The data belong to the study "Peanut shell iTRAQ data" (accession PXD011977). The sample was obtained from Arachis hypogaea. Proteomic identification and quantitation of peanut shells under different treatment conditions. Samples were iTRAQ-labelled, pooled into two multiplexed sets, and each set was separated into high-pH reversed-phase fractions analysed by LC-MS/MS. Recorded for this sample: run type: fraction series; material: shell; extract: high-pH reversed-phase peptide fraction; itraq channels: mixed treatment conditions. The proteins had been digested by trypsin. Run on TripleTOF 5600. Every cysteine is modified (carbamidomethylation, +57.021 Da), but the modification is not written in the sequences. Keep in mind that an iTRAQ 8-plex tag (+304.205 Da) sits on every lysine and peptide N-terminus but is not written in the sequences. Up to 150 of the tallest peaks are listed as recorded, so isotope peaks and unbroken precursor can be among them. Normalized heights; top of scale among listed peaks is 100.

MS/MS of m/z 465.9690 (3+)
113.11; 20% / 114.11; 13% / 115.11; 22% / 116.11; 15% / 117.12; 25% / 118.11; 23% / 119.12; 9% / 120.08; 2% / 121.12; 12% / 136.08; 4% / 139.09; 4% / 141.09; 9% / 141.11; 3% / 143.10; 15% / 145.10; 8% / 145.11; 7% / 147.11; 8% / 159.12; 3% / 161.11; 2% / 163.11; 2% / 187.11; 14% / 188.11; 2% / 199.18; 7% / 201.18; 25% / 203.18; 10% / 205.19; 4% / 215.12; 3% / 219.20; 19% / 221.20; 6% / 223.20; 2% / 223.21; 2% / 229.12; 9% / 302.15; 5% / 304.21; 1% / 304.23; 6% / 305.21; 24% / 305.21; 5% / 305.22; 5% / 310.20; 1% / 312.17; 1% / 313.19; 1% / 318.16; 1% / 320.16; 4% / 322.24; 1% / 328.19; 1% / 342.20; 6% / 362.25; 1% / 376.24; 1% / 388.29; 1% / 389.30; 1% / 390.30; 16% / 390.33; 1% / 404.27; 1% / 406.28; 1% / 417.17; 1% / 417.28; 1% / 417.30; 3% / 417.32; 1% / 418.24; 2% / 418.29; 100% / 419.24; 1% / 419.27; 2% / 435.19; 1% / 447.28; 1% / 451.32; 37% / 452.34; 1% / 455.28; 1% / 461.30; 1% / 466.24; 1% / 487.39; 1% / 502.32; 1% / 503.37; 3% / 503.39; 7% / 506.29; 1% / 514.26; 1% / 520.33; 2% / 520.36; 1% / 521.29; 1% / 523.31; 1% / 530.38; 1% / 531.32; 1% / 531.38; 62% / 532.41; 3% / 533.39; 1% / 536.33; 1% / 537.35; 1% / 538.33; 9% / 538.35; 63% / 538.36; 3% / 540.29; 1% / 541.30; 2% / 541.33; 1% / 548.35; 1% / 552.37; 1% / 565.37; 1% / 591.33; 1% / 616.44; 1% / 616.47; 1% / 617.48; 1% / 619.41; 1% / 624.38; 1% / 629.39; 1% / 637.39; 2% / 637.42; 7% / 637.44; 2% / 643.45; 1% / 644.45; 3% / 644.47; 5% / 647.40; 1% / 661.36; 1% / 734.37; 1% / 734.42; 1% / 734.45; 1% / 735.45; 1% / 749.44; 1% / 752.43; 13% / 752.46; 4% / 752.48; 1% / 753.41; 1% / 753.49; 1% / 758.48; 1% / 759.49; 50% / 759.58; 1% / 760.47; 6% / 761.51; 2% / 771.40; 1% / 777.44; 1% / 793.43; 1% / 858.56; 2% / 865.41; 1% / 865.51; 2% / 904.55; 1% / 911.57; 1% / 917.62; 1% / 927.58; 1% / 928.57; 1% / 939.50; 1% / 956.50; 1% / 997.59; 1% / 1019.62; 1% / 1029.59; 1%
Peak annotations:
y(1) +K 451.32
y(2) +S 538.35
y(3) +V 637.42
y(4) +D 752.43
y(5) +I 865.51
b(1) +I 418.29
b(2) +L 531.38
b(3) +I 644.47
b(4) +D 759.49
b(5) +V 858.56
y(2)-18 520.33
y(3)-18 619.41
y(3)-18^2 310.20
y(4)-18 734.42
b(6)-18 927.58
a(1) 390.30
a(2) 503.39
a(3) 616.47
int(VS) 187.11
int(ID) 229.12
int(LID) 342.20
intact tag 305.21
reporter ion 113.11
reporter ion 114.11
reporter ion 115.11
reporter ion 116.11
reporter ion 117.12
reporter ion 118.11
reporter ion 119.12
reporter ion 121.12
int(VS) 13C 188.11
Best candidate: ILIDVSK [0.95]
Modifications: only the fixed ones
Molecular formula: C50[13C]14H114N14[15N]2O17
Monoisotopic mass: 1394.8958 Da
Error: -7.6 ppm
Matched intensity: 65%
Cleavages seen: 6 of 6
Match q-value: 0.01
Measured neutral mass: 1394.885 Da
Order not shown by the fragments: none